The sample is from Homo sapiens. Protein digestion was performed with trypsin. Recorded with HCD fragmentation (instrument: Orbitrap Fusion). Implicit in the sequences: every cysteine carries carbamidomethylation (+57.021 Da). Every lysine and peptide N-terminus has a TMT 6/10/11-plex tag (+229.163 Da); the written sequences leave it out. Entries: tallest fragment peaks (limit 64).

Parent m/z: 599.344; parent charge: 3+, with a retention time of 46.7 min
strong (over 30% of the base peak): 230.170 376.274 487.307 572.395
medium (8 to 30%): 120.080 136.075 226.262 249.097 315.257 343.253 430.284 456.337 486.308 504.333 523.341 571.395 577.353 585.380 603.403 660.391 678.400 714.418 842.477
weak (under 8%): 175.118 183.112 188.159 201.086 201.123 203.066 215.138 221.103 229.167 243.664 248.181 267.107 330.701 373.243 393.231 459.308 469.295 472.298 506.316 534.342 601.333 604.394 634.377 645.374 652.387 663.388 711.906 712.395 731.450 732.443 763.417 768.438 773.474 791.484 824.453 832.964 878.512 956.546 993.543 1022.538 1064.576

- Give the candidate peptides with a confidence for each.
  - YLATISDAEVQK, 99%

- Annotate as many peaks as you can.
  imm(Y)	136.075
internal-IS-H2O	183.112
internal-AE	201.086
internal-IS	201.123
internal-SD	203.066
internal-TI	215.138
whole tag	230.170
y1	376.274
b1	393.231
y2-NH3	487.307
y2	504.333
b2	506.316
b3	577.353
y9-H2O²⁺	601.333
y3	603.403
b4-H2O	660.391
b4	678.400
y4	732.443
b5-H2O	773.474
b5	791.484
b6	878.512
b7	993.543
b8	1064.576

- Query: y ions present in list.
  y1, y2, y3 and y4.

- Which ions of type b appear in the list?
  b1, b2, b3, b4, b5, b6, b7 and b8.

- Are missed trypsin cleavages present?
  No, none.

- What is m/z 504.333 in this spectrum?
  m/z 504.333 is identified as y2, representing the last 2 residues (QK), charge 1+.